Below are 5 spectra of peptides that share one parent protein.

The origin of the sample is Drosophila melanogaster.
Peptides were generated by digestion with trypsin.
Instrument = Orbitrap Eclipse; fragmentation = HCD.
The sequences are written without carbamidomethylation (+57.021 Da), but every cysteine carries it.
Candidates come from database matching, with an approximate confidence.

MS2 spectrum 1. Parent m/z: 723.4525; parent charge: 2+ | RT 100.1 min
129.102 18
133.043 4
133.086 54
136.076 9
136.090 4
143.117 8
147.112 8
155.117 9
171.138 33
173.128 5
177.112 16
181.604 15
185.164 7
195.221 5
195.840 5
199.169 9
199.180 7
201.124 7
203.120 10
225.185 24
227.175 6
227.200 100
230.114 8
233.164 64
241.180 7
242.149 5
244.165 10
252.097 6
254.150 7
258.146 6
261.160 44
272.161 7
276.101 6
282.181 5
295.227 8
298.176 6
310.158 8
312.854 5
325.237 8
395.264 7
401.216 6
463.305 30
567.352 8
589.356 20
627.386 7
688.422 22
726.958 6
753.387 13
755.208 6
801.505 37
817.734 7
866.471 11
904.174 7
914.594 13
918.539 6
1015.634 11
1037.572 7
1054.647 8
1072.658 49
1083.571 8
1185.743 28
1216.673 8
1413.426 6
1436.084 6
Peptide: LFIGTILVSLIEK, confident
Labelled peaks:
147.112 → y1+
589.356 → y5+
688.422 → y6+
801.505 → y7+
914.594 → y8+
1015.634 → y9+
1072.658 → y10+
1185.743 → y11+
261.160 → b2+
129.102 → y1-H2O+
258.146 → y2-H2O+
1054.647 → y10-H2O+
627.386 → b6-H2O+
233.164 → a2+
254.150 → int(IGT-H2O)
272.161 → int(IGT)

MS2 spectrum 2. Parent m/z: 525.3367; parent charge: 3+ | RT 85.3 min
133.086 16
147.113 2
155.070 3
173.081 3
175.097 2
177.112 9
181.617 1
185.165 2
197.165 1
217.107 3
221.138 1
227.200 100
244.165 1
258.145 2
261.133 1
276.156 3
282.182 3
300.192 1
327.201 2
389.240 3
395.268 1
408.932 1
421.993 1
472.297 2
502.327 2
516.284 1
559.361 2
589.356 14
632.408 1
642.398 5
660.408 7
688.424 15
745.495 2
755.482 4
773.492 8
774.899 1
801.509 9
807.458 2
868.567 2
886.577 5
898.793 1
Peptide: KLFIGTILVSLIEK, confident
Labelled peaks:
147.113 → y1+
276.156 → y2+
389.240 → y3+
502.327 → y4+
589.356 → y5+
688.424 → y6+
801.509 → y7+
559.361 → b5+
660.408 → b6+
773.492 → b7+
886.577 → b8+
258.145 → y2-H2O+
642.398 → b6-H2O+
755.482 → b7-H2O+
868.567 → b8-H2O+
745.495 → a7+
282.182 → int(LVS-H2O)
300.192 → int(LVS)

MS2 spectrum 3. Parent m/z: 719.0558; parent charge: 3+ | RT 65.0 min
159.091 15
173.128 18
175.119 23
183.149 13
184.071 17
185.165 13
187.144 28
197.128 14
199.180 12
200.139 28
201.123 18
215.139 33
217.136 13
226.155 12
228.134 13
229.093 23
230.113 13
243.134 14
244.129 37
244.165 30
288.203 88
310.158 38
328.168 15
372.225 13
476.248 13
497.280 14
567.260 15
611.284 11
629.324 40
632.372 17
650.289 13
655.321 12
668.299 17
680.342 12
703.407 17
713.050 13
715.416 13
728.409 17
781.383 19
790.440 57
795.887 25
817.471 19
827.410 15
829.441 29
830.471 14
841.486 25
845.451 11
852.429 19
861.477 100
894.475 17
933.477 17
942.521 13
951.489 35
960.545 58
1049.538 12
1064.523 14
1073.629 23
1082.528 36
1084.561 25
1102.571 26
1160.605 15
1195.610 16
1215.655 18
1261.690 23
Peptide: ETHQTALIGMLVASATKDLR, confident
Labelled peaks:
175.119 → y1+
288.203 → y2+
632.372 → y5+
703.407 → y6+
790.440 → y7+
861.477 → y8+
960.545 → y9+
1073.629 → y10+
1261.690 → y12+
830.471 → y16++
668.299 → b6+
781.383 → b7+
951.489 → b9+
476.248 → b9++
1082.528 → b10+
1195.610 → b11+
650.289 → b6-H2O+
933.477 → b9-H2O+
1064.523 → b10-H2O+
713.050 → p-H2O+++
230.113 → int(QT)
244.129 → int(KD)

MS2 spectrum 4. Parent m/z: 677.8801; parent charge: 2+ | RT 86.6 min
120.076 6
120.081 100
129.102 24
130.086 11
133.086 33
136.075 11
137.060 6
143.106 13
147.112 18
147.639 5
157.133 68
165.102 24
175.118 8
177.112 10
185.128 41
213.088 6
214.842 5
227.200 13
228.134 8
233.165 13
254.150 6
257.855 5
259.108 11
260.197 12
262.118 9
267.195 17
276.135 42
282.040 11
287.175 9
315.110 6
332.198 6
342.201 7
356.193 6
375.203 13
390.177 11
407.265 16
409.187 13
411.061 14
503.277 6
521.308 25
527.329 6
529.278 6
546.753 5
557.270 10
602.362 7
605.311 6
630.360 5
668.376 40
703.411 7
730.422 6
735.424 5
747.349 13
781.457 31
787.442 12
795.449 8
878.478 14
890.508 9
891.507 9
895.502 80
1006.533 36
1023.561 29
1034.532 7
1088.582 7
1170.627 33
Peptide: ALFQNLFNFLK, confident
Labelled peaks:
147.112 → y1+
260.197 → y2+
407.265 → y3+
521.308 → y4+
668.376 → y5+
781.457 → y6+
895.502 → y7+
1023.561 → y8+
1170.627 → y9+
185.128 → b2+
332.198 → b3+
129.102 → y1-H2O+
130.086 → y1-NH3+
878.478 → y7-NH3+
1006.533 → y8-NH3+
557.270 → b5-NH3+
157.133 → a2+
228.134 → int(NL)
262.118 → int(FN)
276.135 → int(FQ)
356.193 → int(QNL)
375.203 → int(NLF)
390.177 → int(FQN)
409.187 → int(FNF)
120.081 → Imm-F

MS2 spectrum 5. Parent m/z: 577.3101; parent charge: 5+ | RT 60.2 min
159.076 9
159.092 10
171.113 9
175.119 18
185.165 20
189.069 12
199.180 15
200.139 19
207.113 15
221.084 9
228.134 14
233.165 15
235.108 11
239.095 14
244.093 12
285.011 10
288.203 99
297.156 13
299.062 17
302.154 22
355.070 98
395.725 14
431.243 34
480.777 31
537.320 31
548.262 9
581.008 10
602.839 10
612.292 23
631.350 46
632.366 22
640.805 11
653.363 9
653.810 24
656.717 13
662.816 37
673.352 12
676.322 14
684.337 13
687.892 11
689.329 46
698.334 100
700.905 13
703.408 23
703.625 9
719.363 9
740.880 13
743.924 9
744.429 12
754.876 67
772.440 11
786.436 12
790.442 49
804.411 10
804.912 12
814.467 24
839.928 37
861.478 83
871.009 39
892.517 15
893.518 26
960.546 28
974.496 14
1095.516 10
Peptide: AGNETVRETHQTALIGMLVASATKDLR, confident
Labelled peaks:
175.119 → y1+
288.203 → y2+
632.366 → y5+
703.408 → y6+
790.442 → y7+
395.725 → y7++
861.478 → y8+
431.243 → y8++
960.546 → y9+
480.777 → y9++
537.320 → y10++
602.839 → y11++
631.350 → y12++
687.892 → y13++
744.429 → y14++
1095.516 → b10+
548.262 → b10++
612.292 → b11++
662.816 → b12++
698.334 → b13++
754.876 → b14++
839.928 → b16++
653.810 → b12-H2O++
689.329 → b13-H2O++
159.076 → int(AS)
171.113 → int(IG)
189.069 → int(GM)
244.093 → int(NE)
302.154 → int(IGM)

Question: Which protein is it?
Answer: Transcription-associated protein 1 (Nipped-A, Q8I8U7).